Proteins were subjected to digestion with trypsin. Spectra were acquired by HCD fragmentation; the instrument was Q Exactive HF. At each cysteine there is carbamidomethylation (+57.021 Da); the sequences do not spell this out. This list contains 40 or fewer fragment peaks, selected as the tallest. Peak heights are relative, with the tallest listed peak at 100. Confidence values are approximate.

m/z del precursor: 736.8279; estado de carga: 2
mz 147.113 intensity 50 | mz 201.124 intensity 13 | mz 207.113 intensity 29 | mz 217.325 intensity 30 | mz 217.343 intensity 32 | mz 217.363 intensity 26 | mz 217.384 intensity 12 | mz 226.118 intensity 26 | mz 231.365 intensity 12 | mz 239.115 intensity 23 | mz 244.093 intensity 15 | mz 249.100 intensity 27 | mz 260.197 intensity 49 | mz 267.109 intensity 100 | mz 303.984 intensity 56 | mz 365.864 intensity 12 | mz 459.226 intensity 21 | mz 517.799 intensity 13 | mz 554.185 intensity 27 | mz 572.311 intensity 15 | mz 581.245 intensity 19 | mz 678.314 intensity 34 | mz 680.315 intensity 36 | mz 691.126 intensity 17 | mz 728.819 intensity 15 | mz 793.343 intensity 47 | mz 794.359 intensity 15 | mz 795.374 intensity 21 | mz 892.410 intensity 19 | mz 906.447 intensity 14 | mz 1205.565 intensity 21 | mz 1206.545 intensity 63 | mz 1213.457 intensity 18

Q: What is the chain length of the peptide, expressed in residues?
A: 12 amino acid residues.

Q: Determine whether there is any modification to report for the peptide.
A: Yes. Modification list: deamidation on N6.

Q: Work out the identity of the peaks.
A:
147.113	y1
260.197	y2
678.314	y6
793.343	y7
892.410	y8
1206.545	y10
267.109	b2
581.245	b4
680.315	b5
1213.457	b10
249.100	b2-H2O
239.115	a2

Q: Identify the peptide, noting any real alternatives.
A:
#1 HEWQVN[+0.9840]GMDDIK	90%

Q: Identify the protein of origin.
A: Cofilin-1 (cfl1, Q6TH32), residues 130 to 141.

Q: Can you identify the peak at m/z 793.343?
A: m/z 793.343: y7, the last 7 residues (NGMDDIK), charge 1+.